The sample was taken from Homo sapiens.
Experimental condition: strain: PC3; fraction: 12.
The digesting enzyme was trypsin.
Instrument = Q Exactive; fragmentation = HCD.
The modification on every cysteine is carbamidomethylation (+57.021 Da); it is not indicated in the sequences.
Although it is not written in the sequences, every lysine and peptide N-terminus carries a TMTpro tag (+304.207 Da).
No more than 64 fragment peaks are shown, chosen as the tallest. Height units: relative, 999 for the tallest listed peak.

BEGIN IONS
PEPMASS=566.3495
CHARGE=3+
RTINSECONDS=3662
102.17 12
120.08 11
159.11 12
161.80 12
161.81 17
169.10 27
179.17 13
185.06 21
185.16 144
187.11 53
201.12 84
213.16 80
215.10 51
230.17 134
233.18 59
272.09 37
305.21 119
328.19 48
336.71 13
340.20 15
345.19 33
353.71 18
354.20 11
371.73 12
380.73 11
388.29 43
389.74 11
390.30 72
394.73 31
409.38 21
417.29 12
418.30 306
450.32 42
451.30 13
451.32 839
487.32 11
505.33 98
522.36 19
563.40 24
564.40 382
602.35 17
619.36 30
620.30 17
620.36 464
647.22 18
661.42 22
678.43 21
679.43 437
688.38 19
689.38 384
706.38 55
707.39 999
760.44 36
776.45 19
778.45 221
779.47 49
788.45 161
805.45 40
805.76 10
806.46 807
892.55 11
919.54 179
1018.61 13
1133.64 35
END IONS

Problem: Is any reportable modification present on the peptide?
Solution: No, none to report.

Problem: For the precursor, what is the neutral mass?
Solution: Result 1696.027 Da; calc: (m/z − 1.00728) × 3.

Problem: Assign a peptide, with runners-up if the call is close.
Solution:
1) ISDSVLVDIK - 0.99

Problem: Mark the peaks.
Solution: int. SV-28 159.11, int. SV-18 169.10, int. VL-28 185.16, int. SV 187.11, int. VL 213.16, int. VD 215.10, cleaved tag 305.21, int. LVD 328.19, a1 390.30, b1 418.30, y1 451.32, b2-18 487.32, b2 505.33, y2 564.40, b3-18 602.35, b3 620.36, y3-18 661.42, y3 679.43, b4-18 689.38, b4 707.39, b5-18 788.45, b5 806.46, b6 919.54, b7 1018.61, b8 1133.64

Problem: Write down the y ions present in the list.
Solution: y1, y2 and y3.

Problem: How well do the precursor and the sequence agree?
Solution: The m/z calculates to 566.3495, so the error is -0.1 ppm.

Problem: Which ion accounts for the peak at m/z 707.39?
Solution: m/z: 707.39 | Ion: b4 | Description: the first 4 residues (ISDS), charge 1+

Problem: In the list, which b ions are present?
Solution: b1, b2, b3, b4, b5, b6, b7 and b8.